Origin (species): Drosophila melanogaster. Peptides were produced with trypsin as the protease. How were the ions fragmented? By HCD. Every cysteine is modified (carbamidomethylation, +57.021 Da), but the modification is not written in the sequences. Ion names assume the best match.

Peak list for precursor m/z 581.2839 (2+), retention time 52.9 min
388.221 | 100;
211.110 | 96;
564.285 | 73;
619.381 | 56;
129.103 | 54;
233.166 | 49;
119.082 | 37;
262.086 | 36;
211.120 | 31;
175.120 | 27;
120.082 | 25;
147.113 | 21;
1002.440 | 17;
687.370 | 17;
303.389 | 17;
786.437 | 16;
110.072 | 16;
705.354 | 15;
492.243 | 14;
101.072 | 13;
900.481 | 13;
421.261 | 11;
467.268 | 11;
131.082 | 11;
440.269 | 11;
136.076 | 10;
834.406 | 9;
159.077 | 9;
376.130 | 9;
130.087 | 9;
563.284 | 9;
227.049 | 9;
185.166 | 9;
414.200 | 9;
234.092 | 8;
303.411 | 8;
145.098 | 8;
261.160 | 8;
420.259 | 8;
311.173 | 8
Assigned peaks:
147.113,y1 +K
388.221,y4 +PGS
687.370,y7 +EAV
786.437,y8 +V
900.481,y9 +N
262.086,b2 +TC
376.130,b3 +N
129.103,y1-H2O
130.087,y1-NH3
234.092,a2
414.200,internal-NVEA
First choice: TCNVEAVPGSK (confidence 99%)
Elemental formula: C47H80N14O18S; Calculated monoisotopic mass: 1160.5496 Da; Backbone bonds with an ion: 5 of 10; Protein: Large ribosomal subunit protein uL18m (mRpL18, Q9XY36); Location: 127-137; Organism: Drosophila melanogaster; Observed mass: 1160.553 Da; Cleavage: one end was not made by the enzyme